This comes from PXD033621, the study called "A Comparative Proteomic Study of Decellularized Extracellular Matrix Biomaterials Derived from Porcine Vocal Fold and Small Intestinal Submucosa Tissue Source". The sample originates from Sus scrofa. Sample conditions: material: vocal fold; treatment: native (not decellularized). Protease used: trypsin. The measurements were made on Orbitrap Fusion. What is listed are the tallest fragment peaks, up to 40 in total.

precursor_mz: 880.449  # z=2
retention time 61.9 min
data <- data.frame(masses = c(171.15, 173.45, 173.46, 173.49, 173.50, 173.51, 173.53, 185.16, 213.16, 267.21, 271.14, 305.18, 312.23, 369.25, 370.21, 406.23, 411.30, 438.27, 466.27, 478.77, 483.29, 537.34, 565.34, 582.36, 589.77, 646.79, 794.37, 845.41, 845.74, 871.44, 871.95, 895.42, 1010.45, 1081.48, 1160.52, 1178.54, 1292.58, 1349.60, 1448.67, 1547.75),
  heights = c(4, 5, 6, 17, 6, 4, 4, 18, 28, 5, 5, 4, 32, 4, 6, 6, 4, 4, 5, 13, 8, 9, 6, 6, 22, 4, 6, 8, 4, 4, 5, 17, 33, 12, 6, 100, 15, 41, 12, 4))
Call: VIVVGNPAN[+0.9840]TNC[+58.0055]LTASK
Probability: 0.99
Mods: deamidation on N9 and carboxymethylation on C12
Calculated mass: 1758.8822 Da
Bonds covered: 11 of 16
Residues the ladder does not order: V1-I2, N11-L13, A15-K17
Peak identities: 305.18 y3; 406.23 y4; 794.37 y7; 895.42 y8; 1010.45 y9; 1081.48 y10; 1178.54 y11; 589.77 y11²⁺; 1292.58 y12; 646.79 y12²⁺; 1349.60 y13; 1448.67 y14; 1547.75 y15; 213.16 b2; 312.23 b3; 411.30 b4; 582.36 b6; 1160.52 y11-H2O; 565.34 b6-NH3; 185.16 a2; 871.44 precursor-H2O²⁺; 271.14 int VGN; 369.25 int IVVG; 370.21 int VVGN